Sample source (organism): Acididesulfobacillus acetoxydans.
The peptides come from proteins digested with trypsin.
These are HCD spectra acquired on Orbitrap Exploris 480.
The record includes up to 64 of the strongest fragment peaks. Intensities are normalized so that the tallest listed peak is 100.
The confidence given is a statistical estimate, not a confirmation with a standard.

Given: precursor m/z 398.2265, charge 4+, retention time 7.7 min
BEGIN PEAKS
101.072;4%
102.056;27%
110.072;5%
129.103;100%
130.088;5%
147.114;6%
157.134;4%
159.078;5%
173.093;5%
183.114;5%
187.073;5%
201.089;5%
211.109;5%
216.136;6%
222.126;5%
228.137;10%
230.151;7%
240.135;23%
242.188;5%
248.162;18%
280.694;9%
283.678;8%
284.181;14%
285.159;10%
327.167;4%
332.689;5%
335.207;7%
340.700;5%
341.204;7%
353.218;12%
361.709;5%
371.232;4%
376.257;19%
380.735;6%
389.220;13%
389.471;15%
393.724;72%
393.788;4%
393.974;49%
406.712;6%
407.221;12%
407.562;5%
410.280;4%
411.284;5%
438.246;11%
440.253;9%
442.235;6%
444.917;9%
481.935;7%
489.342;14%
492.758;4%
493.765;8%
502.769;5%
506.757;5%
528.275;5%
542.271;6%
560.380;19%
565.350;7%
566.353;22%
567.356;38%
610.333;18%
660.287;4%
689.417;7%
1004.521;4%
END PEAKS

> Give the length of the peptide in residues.
Length: 14 residues.

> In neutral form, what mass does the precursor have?
(m/z − 1.00728) × 4 = 1588.877 Da.

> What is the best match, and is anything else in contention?
EKISKEDAEALKTK [very strong]

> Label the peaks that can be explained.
{"102.056": "a1+", "129.103": "y1-H2O+", "130.088": "y1-NH3+", "147.114": "y1+", "159.078": "internal DA-CO", "173.093": "internal AE-CO", "187.073": "internal DA", "201.089": "internal AE", "216.136": "internal SK", "230.151": "a2+", "240.135": "b2-H2O+", "242.188": "internal KI", "248.162": "y2+", "280.694": "y5++", "353.218": "b3-H2O+", "371.232": "b3+", "376.257": "y3+", "380.735": "y7++", "393.724": "p-H2O++++", "393.974": "p-NH3++++", "406.712": "b7-H2O++", "407.221": "y11+++", "438.246": "y8++", "440.253": "b4-H2O+", "442.235": "b8-H2O++", "444.917": "y12+++", "481.935": "b13+++", "489.342": "y4+", "493.765": "y9-H2O++", "502.769": "y9++", "506.757": "b9-H2O++", "542.271": "b10-H2O++", "560.380": "y5+", "610.333": "y11++", "689.417": "y6+", "1004.521": "y9+"}

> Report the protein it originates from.
Large ribosomal subunit protein bL12 (rplL, A0A8S0WEH6), residues 102 to 115.

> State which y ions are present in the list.
y1, y2, y3, y4, y5, y6, y7, y8, y9, y11 and y12.